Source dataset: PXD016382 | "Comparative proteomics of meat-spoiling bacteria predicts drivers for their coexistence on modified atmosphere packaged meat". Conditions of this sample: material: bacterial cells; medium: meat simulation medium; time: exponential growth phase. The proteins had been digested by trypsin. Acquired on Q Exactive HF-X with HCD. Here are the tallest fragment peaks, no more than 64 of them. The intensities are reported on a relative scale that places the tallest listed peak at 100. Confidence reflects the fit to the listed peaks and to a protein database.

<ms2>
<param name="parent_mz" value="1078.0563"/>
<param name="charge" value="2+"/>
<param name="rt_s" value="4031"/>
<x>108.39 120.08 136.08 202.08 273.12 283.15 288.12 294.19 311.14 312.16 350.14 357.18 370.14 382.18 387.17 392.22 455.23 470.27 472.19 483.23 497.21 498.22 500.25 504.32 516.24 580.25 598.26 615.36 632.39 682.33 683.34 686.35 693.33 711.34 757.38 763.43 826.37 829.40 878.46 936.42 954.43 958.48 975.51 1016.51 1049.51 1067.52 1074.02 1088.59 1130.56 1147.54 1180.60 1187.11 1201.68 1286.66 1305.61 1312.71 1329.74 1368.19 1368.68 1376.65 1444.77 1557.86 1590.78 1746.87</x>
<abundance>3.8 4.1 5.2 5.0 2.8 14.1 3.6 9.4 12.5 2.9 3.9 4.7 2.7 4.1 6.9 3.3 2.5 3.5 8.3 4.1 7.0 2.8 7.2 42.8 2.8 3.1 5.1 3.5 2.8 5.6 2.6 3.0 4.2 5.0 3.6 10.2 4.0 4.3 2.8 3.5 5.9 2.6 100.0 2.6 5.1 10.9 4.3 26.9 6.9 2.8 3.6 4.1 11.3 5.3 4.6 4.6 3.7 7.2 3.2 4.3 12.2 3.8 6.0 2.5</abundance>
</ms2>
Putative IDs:
#1 FYADTLDQLIPDMQPIFK, probability 99%
PTMs: none; Chemical formula: C101H151N21O29S; Monoisotopic mass: 2154.0707 Da; Precursor error: +12.7 ppm; Explained intensity: 76%; Cleavages seen: 14 of 17; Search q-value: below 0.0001; Precursor neutral mass: 2154.098 Da; Order not shown by the fragments: F1-Y2, P15-I16, F17-K18
Labelled peaks: y2 (294.19), y4 (504.32), y5 (632.39), y6 (763.43), y7 (878.46), y8 (975.51), y9 (1088.59), y10 (1201.68), y11 (1329.74), y12 (1444.77), y13 (1557.86), b2 (311.14), b3 (382.18), b4 (497.21), b5 (598.26), b6 (711.34), b7 (826.37), b8 (954.43), b9 (1067.52), b10 (1180.60), y8-NH3 (958.48), y11-NH3 (1312.71), b5-H2O (580.25), b6-H2O (693.33), b8-H2O (936.42), b9-H2O (1049.51), a2 (283.15), a6 (683.34), int ADT (288.12), int YAD (350.14), int LDQ (357.18), int LDQL (470.27), int PDMQ (472.19), int PDMQPI (682.33), imm. F (120.08), imm. Y (136.08)
Probable second peptide in the scan: SNANIYAQLIDDVAGVTLASASSHDTEVSGTK (3+, m/z 1078.88): b2 (202.08), b3 (273.12), b4 (387.17), y4 (392.22), b5 (500.25), y11 (1147.54), y13 (1305.61), y14 (1376.65), y16 (1590.78), y18 (1746.87)